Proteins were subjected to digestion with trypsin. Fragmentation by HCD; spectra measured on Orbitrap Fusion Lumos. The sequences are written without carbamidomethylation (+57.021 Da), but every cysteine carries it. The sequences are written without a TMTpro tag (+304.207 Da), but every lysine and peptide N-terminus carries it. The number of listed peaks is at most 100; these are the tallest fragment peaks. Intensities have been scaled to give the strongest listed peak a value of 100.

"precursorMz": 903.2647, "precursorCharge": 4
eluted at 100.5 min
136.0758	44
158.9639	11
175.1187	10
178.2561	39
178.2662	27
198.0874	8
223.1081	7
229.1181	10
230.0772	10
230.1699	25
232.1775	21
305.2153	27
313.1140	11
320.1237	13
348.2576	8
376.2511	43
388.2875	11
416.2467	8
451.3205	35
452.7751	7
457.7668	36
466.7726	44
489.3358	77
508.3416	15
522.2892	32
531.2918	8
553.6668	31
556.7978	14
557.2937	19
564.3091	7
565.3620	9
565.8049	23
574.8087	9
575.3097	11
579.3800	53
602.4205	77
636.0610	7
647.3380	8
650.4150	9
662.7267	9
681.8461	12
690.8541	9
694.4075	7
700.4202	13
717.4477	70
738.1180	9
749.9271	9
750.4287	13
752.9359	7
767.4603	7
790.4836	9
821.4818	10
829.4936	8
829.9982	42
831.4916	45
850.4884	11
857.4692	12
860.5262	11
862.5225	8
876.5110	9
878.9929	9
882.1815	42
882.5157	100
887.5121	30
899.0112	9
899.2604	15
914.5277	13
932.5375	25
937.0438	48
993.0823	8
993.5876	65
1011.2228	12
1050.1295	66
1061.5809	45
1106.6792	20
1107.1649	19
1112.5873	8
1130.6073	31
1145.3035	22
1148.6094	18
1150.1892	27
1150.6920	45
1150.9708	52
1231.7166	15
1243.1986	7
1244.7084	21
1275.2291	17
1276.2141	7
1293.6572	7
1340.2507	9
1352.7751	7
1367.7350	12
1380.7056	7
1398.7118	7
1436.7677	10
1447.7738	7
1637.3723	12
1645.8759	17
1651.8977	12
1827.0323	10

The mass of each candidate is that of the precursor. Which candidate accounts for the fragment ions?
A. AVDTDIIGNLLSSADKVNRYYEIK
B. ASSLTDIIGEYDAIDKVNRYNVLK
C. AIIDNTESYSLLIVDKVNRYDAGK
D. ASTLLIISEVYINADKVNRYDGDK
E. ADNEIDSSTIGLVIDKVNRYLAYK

Choice C, AIIDNTESYSLLIVDKVNRYDAGK.

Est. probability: 99%
Peak assignments: 136.08: Y immonium, 229.12: ID internal, 230.08: DN internal, 305.22: whole tag, 348.26: a1, 376.25: b1, 451.32: y1, 489.34: b2, 508.34: y2, 553.67: y9+++, 564.31: y7++, 579.38: y3, 602.42: b3, 662.73: y12+++, 694.41: y4, 700.42: y13+++, 717.45: b4, 738.12: y14+++, 821.48: y16+++, 830.00: y9++, 831.49: b5, 850.49: y17+++, 857.47: y5, 878.99: y10-NH3++, 887.51: y10++, 899.01: parent-NH3++++, 899.26: parent-NH3++++ isotope, 914.53: b6-H2O, 932.54: b6, 937.04: y11++, 993.59: y12++, 1011.22: b21+++, 1050.13: y13++, 1061.58: b7, 1106.68: y14++, 1130.61: b8-H2O, 1148.61: b8, 1150.19: y15++, 1150.69: y15++ isotope, 1231.72: y16++, 1275.23: y17++, 1293.66: b9-H2O, 1380.71: b10-H2O, 1398.71: b10